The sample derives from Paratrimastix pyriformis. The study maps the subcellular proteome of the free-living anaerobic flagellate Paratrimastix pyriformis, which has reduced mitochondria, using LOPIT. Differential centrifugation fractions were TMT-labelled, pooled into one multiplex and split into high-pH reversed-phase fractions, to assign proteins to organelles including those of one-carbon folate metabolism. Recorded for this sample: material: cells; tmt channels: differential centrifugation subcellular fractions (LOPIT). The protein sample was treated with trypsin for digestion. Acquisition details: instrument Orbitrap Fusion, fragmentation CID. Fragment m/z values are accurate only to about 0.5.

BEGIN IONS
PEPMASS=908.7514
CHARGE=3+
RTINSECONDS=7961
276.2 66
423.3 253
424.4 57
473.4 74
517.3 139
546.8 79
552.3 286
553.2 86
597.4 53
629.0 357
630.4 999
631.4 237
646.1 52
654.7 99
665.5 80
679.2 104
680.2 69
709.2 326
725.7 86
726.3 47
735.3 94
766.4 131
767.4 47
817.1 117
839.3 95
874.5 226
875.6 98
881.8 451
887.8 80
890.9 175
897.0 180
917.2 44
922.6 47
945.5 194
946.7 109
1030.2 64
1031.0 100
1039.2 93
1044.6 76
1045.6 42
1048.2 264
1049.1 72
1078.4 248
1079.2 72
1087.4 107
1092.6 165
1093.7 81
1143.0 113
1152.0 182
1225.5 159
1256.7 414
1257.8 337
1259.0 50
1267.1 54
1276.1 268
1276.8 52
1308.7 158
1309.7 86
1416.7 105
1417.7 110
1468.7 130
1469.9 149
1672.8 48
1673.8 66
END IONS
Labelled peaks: y2 +TR = 276.2, y3 +F = 423.3, y4 +E = 552.3, y5 +L = 665.5, y6 +T = 766.4, y8 +YD = 1044.6, y10 +PD = 1256.7, y10^2 = 629.0, y11 +C[Carbamidomethyl] = 1416.7, y11^2 = 709.2, y13^2 +TD = 817.1, y17^2 = 1048.2, b3 +[TMT6plex]-GTE = 517.3, b4 +I = 630.4, b6 +PF = 874.5, b7 +A = 945.5, b7^2 = 473.4, b8 +M[Oxidation] = 1092.6, b8^2 = 546.8, b9^2 +T = 597.4, b10 +D = 1308.7, b10^2 = 654.7, b11 +C[Carbamidomethyl] = 1468.7, b11^2 = 735.3, b14^2 +PDY = 922.6, b17^2 +DTL = 1087.4, y3 13C = 424.4, y4 13C = 553.2, b4 13C = 631.4, y6 13C = 767.4, b6 13C = 875.6, b7 13C = 946.7, y8 13C = 1045.6, b8 13C = 1093.7, y10 13C = 1257.8, b10 13C = 1309.7, y11 13C = 1417.7, b11 13C = 1469.9
Suggested sequence: [TMT6plex]-GTEIPFAM[Oxidation]TDC[Carbamidomethyl]PDYDTLEFTR (confidence 0.99)
Modifications: a TMT 6/10/11-plex tag on the N-terminus, oxidation on M8 and carbamidomethylation on C11
Theoretical neutral mass: 2723.2298 Da
Precursor mass error: +1.0 ppm
Explained intensity: 68%
Backbone bonds with an ion: 15 of 20
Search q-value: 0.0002
Protein match: DNA helicase (PAPYR_5678, A0ABQ8ULA4)
Residues: 1271-1291
Neutral mass: 2723.232 Da